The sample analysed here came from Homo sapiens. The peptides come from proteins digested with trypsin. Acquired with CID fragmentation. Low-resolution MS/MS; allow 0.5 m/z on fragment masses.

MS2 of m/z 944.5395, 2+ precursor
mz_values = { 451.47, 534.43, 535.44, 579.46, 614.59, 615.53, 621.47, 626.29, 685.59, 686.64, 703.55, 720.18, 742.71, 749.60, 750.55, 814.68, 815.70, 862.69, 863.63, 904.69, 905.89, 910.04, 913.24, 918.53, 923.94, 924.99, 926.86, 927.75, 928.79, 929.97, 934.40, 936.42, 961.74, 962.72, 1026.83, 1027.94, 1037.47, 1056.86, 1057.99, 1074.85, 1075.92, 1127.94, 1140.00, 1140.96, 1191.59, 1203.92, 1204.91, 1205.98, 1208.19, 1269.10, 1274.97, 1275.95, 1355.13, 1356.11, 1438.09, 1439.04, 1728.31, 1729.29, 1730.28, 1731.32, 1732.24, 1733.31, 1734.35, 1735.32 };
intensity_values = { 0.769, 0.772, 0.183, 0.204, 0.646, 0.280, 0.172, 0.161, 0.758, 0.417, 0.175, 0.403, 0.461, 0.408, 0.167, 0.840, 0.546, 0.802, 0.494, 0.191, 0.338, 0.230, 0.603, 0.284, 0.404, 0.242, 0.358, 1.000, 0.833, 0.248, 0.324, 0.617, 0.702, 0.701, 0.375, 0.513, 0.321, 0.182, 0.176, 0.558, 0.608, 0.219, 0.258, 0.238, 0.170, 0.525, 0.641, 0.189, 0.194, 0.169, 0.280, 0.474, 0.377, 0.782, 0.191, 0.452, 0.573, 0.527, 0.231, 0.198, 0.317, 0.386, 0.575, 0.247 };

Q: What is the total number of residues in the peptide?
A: Length: 11 residues.

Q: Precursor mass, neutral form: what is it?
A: It is 1887.064 Da, since (m/z − 1.00728) × 2 gives that value.

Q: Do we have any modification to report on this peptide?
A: Yes, a TMTpro tag on the N-terminus and a TMTpro tag on K11.

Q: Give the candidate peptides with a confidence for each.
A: [TMTpro]-NDSQLVIEAYK[TMTpro] (confidence 99%)

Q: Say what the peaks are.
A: 927.75 = y(5), 814.68 = y(4), 862.69 = b(5), 534.43 = b(2), 451.47 = y(1), 685.59 = y(3), 961.74 = b(6), 614.59 = y(2), 1074.85 = b(7), 815.70 = y(4) isotope, 1203.92 = b(8), 863.63 = b(5) isotope, 686.64 = y(3) isotope, 749.60 = b(4), 1355.13 = y(9), 1026.83 = y(6), 615.53 = y(2) isotope, 1274.97 = b(9), 1140.00 = y(7), 1438.09 = b(10), 535.44 = b(2) isotope, 1056.86 = b(7)-18, 621.47 = b(3), 750.55 = b(4) isotope

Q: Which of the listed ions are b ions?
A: b2, b3, b4, b5, b6, b7, b8, b9 and b10.

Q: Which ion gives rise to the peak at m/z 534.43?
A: mz=534.43; ion=b(2); description=the first 2 residues (ND), charge 1+